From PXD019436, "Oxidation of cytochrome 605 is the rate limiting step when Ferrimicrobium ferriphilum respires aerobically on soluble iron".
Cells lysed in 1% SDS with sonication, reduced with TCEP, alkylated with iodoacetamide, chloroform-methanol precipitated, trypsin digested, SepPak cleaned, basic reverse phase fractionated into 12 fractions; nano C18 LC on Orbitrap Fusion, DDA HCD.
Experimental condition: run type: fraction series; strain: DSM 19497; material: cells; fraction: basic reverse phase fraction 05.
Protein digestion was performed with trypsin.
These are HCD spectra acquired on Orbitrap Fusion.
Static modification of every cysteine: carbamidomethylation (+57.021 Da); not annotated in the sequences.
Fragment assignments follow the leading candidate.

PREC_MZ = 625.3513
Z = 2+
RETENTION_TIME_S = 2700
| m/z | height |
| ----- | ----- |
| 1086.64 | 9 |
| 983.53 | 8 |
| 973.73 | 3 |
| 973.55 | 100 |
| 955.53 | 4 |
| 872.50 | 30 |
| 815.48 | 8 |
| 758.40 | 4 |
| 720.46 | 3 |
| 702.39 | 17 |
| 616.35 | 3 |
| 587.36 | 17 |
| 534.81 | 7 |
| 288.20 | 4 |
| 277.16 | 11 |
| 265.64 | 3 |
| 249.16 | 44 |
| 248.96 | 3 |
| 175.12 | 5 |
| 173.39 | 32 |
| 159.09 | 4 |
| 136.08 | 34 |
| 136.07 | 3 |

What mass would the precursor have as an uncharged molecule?
1248.688 Da, i.e. (m/z − 1.00728) × 2.

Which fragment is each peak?
175.12 y_1, 288.20 y_2, 587.36 y_4, 702.39 y_5, 815.48 y_6, 872.50 y_7, 973.55 y_8, 1086.64 y_9, 277.16 b_2, 955.53 y_8-H2O, 534.81 y_9-H2O²⁺, 249.16 a_2, 616.35 precursor-H2O²⁺, 136.08 Imm-Y, 159.09 Imm-W

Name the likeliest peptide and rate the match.
YLTGLDWLIR (secure, 99%)

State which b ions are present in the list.
b2.

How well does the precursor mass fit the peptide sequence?
The error is +1.1 ppm, given a calculated m/z of 625.3506.

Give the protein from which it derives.
Tyrosine recombinase XerC (xerC2, A0A0D8FWF4), residues 35 to 44.

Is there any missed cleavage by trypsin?
Zero.